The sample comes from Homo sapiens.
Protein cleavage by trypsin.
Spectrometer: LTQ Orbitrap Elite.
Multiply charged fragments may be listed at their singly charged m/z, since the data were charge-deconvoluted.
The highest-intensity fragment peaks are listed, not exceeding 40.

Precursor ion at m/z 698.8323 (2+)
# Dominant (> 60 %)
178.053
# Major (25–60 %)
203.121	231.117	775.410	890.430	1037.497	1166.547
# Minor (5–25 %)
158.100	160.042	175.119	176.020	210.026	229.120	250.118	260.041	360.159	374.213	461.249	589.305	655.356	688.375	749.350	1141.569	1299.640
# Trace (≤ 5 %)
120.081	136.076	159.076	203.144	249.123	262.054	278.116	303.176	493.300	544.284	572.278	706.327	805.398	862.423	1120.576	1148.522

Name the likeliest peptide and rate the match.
{"MVEFDSVQSAQR": "confident, 99%"}

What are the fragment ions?
175.119	y1+ +R
303.176	y2+ +Q
374.213	y3+ +A
461.249	y4+ +S
589.305	y5+ +Q
688.375	y6+ +V
775.410	y7+ +S
890.430	y8+ +D
1037.497	y9+ +F
1166.547	y10+ +E
231.117	b2+ +MV
360.159	b3+ +E
572.278	y5-NH3+
1148.522	y10-H2O+
203.121	a2+
159.076	int(SA)
229.120	int(VE)
120.081	Imm-F